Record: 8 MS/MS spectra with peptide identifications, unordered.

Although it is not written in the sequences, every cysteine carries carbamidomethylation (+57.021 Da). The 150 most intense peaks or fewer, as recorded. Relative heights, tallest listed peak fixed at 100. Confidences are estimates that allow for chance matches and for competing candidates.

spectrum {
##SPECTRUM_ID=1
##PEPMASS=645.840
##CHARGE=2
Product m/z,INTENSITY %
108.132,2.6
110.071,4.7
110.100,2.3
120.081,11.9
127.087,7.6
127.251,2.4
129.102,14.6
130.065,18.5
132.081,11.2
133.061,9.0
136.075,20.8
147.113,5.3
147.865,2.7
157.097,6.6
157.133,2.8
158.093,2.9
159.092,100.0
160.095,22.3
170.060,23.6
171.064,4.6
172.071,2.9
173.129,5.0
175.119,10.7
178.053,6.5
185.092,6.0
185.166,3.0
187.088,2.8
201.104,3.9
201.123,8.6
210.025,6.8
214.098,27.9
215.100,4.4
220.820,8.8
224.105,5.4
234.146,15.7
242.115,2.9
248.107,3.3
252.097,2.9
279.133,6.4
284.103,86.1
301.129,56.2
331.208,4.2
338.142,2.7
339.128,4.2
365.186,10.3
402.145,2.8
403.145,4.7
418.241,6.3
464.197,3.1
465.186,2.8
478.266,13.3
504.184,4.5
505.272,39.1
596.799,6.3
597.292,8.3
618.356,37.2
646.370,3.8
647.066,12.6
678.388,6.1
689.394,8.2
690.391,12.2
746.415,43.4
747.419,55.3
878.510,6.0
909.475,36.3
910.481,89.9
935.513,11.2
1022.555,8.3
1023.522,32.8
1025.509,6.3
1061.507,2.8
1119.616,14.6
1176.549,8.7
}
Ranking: {"NGPSGSLSILMSK": "90%"}
Calculated mass: 1289.6649 Da
Matched intensity: 15%
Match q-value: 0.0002
Peak assignments: y1 (147.113); y2 (234.146); y3 (365.186); y4 (478.266); y6 (678.388); y8 (878.510); y9 (935.513); y10 (1022.555); y11 (1119.616); b2 (172.071); y1-H2O (129.102); b3-NH3 (252.097); b4-H2O (338.142); b4-NH3 (339.128); b10-NH3 (909.475)

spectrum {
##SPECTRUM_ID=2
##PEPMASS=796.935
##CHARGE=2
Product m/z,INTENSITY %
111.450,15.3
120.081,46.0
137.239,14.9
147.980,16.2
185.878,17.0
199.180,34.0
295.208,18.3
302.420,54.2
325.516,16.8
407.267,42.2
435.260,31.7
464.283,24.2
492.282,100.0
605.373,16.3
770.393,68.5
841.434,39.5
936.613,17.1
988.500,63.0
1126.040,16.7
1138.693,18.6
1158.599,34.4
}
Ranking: {"[Gln->pyro-Glu]-QPLIGLFAPGNMPVR": "90%"}
Calculated mass: 1591.8545 Da
Matched intensity: 66%
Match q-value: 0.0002
Peak assignments: y7 (770.393); y8 (841.434); y9 (988.500); y11 (1158.599); b4 (435.260); b5 (492.282); b6 (605.373); a4 (407.267); a5 (464.283); Imm-F (120.081)

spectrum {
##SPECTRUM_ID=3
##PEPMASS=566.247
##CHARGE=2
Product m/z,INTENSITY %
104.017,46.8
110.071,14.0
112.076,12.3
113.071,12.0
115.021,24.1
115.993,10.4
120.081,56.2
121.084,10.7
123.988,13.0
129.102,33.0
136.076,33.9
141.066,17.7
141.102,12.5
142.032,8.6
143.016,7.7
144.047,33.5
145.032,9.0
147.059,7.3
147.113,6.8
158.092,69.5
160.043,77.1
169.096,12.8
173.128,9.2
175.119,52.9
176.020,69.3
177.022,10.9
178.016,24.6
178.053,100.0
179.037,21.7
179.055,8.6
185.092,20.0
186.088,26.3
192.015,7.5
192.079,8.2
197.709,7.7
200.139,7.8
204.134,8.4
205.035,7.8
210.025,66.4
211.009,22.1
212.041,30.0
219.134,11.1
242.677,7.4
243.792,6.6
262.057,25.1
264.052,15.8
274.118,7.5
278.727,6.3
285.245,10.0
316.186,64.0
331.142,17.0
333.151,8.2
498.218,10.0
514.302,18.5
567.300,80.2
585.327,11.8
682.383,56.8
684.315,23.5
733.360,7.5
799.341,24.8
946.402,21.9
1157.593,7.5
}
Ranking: {"NAFDSVYCR": "98%"}
Calculated mass: 1130.4815 Da
Matched intensity: 23%
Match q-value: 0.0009
Peak assignments: y1 (175.119); y3 (498.218); y5 (684.315); y6 (799.341); y7 (946.402); b2 (186.088); b3 (333.151); a2 (158.092); Imm-F (120.081); Imm-Y (136.076); Imm-F M+1 (121.084)

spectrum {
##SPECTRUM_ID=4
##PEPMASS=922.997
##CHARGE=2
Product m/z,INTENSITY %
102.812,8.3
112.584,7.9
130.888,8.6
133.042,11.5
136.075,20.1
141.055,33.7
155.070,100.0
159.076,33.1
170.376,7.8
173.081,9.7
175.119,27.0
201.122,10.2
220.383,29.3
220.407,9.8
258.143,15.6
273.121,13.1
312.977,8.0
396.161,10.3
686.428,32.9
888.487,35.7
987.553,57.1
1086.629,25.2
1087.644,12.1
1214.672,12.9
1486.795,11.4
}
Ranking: {"SAVTGNTQVVSDWLLVR": "99%"}
Calculated mass: 1843.9792 Da
Matched intensity: 47%
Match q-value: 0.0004
Peak assignments: y1 (175.119); y5 (686.428); y7 (888.487); y8 (987.553); y9 (1086.629); y10 (1214.672); y13 (1486.795); b2 (159.076); b3 (258.143); int. VT (201.122)

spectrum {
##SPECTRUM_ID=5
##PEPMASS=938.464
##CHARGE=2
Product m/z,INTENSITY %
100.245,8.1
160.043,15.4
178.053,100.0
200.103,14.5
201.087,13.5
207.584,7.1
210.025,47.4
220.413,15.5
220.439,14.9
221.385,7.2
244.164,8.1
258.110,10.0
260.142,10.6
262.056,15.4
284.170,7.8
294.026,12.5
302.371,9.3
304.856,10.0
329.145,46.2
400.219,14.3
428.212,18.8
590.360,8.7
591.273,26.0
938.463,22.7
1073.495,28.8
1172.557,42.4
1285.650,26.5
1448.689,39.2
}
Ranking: {"AGAEVYIVTTDTHFSHK": "90%"}
Calculated mass: 1874.9163 Da
Matched intensity: 50%
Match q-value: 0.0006
Peak assignments: y2 (284.170); y9 (1073.495); y10 (1172.557); y11 (1285.650); y12 (1448.689); b3 (200.103); b4 (329.145); b5 (428.212); b6 (591.273); a5 (400.219); precursor^2 (938.463); int. AE (201.087)

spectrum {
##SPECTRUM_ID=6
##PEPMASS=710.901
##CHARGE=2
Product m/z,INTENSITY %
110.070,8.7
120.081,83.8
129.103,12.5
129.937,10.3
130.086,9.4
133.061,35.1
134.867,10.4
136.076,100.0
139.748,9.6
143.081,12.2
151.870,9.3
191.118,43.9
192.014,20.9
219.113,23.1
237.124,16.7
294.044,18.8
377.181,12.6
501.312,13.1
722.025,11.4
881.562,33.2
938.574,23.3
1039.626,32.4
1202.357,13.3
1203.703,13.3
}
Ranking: {"AFYTGPLAVLVNR": "90%"}
Calculated mass: 1419.7874 Da
Matched intensity: 61%
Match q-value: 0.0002
Peak assignments: y4 (501.312); y8 (881.562); y9 (938.574); y10 (1039.626); b2 (219.113); a2 (191.118); Imm-F (120.081); Imm-Y (136.076)

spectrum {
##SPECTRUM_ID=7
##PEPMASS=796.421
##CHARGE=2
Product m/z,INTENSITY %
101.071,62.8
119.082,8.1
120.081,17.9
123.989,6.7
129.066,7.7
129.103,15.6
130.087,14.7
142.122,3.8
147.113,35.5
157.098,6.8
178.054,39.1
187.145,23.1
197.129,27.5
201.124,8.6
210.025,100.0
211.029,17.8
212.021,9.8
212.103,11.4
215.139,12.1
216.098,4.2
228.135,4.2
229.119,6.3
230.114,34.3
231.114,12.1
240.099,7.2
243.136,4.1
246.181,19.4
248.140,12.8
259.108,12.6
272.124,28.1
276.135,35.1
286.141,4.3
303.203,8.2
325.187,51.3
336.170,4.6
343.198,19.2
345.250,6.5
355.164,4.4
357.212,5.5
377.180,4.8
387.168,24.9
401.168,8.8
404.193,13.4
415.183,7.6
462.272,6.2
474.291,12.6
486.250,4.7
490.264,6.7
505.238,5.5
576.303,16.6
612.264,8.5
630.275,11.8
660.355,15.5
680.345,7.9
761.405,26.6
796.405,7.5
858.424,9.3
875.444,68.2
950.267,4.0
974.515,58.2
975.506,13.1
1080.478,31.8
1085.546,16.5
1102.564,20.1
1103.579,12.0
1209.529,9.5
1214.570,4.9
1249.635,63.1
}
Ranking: {"ITQFQVNTGEEVVK": "99%"}
Calculated mass: 1590.8253 Da
Matched intensity: 64%
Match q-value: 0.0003
Peak assignments: y1 (147.113); y2 (246.181); y3 (345.250); y4 (474.291); y6 (660.355); y7 (761.405); y8 (875.444); y9 (974.515); y10 (1102.564); y11 (1249.635); b2 (215.139); b3 (343.198); b4 (490.264); y1-H2O (129.103); y1-NH3 (130.087); y8-NH3 (858.424); y10-NH3 (1085.546); y12-H2O^2 (680.345); b2-H2O (197.129); b3-H2O (325.187); a2 (187.145); a4 (462.272); int. EV-CO (201.124); int. TQ-H2O (212.103); int. NT (216.098); int. QV (228.135); int. EV (229.119); int. TQ (230.114); int. QF-CO (248.140); int. QF (276.135); int. TQF (377.180); int. QFQ (404.193); int. GEEV (415.183); int. TQFQ (505.238); Imm-Q (101.071); Imm-F (120.081); int. TQ M+1 (231.114)

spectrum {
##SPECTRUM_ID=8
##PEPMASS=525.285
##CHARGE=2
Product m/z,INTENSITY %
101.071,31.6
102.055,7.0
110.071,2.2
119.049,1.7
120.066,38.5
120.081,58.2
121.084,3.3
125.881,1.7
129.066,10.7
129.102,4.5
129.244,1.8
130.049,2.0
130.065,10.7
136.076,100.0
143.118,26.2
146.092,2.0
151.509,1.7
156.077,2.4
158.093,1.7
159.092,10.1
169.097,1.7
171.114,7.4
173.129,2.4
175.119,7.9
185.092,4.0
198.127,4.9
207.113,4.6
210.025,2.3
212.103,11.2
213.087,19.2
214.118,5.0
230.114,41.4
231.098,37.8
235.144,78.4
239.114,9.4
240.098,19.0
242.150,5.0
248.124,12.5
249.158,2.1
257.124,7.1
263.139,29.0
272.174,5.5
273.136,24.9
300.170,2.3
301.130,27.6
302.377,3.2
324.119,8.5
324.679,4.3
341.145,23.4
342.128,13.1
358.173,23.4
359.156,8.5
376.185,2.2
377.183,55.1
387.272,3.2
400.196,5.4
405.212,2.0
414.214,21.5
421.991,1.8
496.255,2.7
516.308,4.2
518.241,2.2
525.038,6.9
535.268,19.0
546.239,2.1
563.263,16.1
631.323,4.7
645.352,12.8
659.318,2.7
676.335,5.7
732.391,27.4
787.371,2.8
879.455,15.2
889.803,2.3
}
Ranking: {"GLFSEEVIR": "99%"}
Calculated mass: 1048.5553 Da
Matched intensity: 18%
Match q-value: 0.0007
Peak assignments: y1 (175.119); y3 (387.272); y4 (516.308); y5 (645.352); y6 (732.391); y7 (879.455); b2 (171.114); b4 (405.212); y1-NH3 (158.093); b3-H2O (300.170); a2 (143.118); Imm-E (102.055); Imm-F (120.081); Imm-F M+1 (121.084)

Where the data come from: The protein sample was treated with trypsin for digestion. Measured on Orbitrap Fusion. Fragment m/z values are singly charged equivalents where a charge could be assigned, and as recorded otherwise.